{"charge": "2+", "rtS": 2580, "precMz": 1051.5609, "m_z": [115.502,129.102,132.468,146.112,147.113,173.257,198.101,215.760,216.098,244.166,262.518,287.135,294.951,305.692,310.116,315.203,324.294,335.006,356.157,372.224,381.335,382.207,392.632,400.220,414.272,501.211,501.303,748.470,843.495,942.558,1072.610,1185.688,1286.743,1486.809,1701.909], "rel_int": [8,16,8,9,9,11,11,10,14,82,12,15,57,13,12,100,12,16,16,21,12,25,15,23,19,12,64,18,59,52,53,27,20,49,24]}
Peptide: GTAGLSQNSTLEVQTLSVAPK with an M+1 precursor [very likely, 90%]
Modified residues: none | Chemical formula: C89H153N25O33 | Matched intensity: 62% | Cleavages seen: 10 of 20 | From protein: Gasdermin-A (GSDMA, Q96QA5) | Observed mass: 2101.107 Da (M+1 peak) | Stretches of unproven order: G1-G4, S6-Q7, N8-E12, Q14-L16
Interpreted peaks:
ion	m/z
y1-H2O	129.102
y1	147.113
internal SQ	216.098
y2	244.166
b4	287.135
y3	315.203
a5	372.224
b5-H2O	382.207
b5	400.220
y4	414.272
y5	501.303
y8	843.495
y9	942.558
y14	1486.809
y16	1701.909

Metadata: The biological material was derived from Homo sapiens. Protease for the digest: trypsin. For these spectra the fragmentation method was HCD.